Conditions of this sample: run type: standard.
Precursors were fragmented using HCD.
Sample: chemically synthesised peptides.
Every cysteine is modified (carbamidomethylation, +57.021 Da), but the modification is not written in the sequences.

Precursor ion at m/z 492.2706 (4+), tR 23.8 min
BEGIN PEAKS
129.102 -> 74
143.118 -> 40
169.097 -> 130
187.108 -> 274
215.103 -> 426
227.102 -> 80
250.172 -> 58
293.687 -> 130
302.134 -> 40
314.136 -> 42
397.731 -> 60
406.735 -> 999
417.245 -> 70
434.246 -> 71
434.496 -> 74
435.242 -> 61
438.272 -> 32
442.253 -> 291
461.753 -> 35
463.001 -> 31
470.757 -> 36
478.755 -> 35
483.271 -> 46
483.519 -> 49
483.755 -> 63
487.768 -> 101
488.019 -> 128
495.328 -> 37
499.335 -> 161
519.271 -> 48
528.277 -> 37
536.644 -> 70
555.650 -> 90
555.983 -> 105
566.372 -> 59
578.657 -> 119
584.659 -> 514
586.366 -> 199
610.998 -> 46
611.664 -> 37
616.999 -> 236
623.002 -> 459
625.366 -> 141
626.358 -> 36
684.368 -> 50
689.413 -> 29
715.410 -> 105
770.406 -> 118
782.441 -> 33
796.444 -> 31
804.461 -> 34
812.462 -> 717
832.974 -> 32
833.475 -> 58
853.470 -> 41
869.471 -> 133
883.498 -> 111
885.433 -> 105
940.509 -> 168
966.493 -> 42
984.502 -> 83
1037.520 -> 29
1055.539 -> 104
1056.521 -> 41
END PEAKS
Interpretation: VDSGTEKPGLVAPESPVRK
Match probability: 0.99
Molecular formula: C85H144N24O29
Calculated monoisotopic mass: 1965.0531 Da
Explained intensity: 75%
Backbone bonds with an ion: 12 of 18
Precursor neutral mass: 1965.053 Da
Order taken from the database: T5-E6, P8-L10, P16-K19
Ion assignments:
| m/z | ion |
|---|---|
| 406.735 | y7++ |
| 812.462 | y7 |
| 584.659 | y17+++ |
| 623.002 | y18+++ |
| 215.103 | b2 |
| 442.253 | y8++ |
| 187.108 | a2 |
| 586.366 | y5 |
| 499.335 | y4 |
| 625.366 | y12++ |
| 293.687 | y5++ |
| 169.097 | int AP |
| 488.019 | precursor-NH3++++ |
| 883.498 | y8 |
| 555.983 | y16+++ isotope |
| 715.410 | y6 |
| 487.768 | precursor-H2O++++ |
| 555.650 | y16+++ |
| 984.502 | b10 |
| 227.102 | int PE |
| 129.102 | y1-H2O |
| 417.245 | y12+++ |
| 536.644 | y15+++ |
| 397.731 | y7-H2O++ |
| 250.172 | y4++ |
| 833.475 | y16++ isotope |
| 483.271 | y9-NH3++ |
| 966.493 | b10-H2O |
| 314.136 | int PES |
| 302.134 | b3 |
| 804.461 | y15++ |
| 438.272 | int PGLVA |
| 832.974 | y16++ |
| 689.413 | y13++ |